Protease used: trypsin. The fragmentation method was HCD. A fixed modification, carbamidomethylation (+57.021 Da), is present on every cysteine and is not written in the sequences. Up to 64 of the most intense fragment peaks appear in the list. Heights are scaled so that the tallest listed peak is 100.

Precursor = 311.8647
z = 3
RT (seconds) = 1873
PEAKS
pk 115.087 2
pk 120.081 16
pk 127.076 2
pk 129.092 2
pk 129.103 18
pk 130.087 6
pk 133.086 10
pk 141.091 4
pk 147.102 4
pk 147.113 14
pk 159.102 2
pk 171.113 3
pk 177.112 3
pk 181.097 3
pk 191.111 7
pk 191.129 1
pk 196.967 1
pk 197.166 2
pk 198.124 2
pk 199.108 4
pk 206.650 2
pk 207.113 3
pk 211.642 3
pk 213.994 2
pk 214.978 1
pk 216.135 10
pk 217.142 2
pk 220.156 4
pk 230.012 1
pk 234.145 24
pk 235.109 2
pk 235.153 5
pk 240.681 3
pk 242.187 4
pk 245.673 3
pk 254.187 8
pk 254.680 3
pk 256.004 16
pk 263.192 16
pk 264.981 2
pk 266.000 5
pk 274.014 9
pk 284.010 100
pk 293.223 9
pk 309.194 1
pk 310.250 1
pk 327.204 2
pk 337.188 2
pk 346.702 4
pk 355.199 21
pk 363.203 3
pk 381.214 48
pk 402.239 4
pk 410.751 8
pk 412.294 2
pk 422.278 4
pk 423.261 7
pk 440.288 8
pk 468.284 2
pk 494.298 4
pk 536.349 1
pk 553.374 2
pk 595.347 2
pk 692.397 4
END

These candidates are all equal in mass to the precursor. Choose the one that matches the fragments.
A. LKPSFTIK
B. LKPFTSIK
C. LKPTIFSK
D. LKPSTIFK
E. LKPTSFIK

(C)

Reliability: near certain
Interpreted peaks:
y1	147.113
y2	234.145
y3	381.214
y3^2	191.111
y4	494.298
y5	595.347
y6	692.397
y6^2	346.702
y7^2	410.751
b2	242.187
b4	440.288
b5	553.374
y1-18	129.103
y1-17	130.087
y2-18	216.135
y3-18	363.203
y7-17^2	402.239
b4-18	422.278
b4-17	423.261
b4-18^2	211.642
b5-17	536.349
a4	412.294
KPT-18 internal	309.194
KPT internal	327.204
imm. F	120.081